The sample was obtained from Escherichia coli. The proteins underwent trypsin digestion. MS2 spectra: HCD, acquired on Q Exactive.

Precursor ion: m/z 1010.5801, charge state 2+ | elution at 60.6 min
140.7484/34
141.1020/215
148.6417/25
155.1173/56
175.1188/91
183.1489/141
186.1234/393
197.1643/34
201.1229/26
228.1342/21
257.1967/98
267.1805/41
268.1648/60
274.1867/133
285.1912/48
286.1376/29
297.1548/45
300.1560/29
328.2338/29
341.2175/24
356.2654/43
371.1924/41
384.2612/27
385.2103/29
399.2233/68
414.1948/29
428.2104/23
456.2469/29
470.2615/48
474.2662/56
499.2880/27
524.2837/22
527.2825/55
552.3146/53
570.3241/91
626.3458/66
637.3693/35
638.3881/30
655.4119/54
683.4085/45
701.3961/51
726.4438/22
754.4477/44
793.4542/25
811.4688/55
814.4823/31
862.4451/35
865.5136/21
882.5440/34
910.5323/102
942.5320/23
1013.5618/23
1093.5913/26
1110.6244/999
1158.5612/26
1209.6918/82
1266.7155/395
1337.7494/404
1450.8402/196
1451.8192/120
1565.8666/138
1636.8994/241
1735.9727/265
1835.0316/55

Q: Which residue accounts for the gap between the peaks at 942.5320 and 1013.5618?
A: It works out to 71.0298, which fits alanine (A) (residue mass 71.0371).

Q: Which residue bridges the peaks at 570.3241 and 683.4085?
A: The match is leucine or isoleucine (L/I): gap 113.0844, residue mass 113.0841.

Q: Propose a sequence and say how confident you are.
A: [Carbamidomethyl]-KVVADIAGVPAQINIAEVR 85% or something else 15%

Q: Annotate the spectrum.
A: 175.1188 = y1 | 274.1867 = y2 | 474.2662 = y4 | 701.3961 = y6 | 814.4823 = y7 | 942.5320 = y8 | 1013.5618 = y9 | 1110.6244 = y10 | 1209.6918 = y11 | 1266.7155 = y12 | 1337.7494 = y13 | 1450.8402 = y14 | 1565.8666 = y15 | 1636.8994 = y16 | 1735.9727 = y17 | 1835.0316 = y18 | 186.1234 = b1 | 285.1912 = b2 | 384.2612 = b3 | 570.3241 = b5 | 683.4085 = b6 | 754.4477 = b7 | 811.4688 = b8 | 910.5323 = b9 | 1093.5913 = y10-NH3 | 267.1805 = b2-H2O | 268.1648 = b2-NH3 | 552.3146 = b5-H2O | 793.4542 = b8-H2O | 257.1967 = a2 | 356.2654 = a3 | 655.4119 = a6 | 882.5440 = a9 | 228.1342 = internal-IN | 286.1376 = internal-VAD | 297.1548 = internal-PAQ | 300.1560 = internal-ADI | 341.2175 = internal-INI | 371.1924 = internal-ADIA | 385.2103 = internal-VVAD | 399.2233 = internal-VADI | 428.2104 = internal-NIAE | 524.2837 = internal-PAQIN | 637.3693 = internal-PAQINI

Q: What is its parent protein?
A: Small ribosomal subunit protein uS3 (rpsC, P0A7V5), residues 89 to 107.

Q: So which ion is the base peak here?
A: The m/z 1110.6244 peak is y10, meaning the last 10 residues (PAQINIAEVR), charge 1+.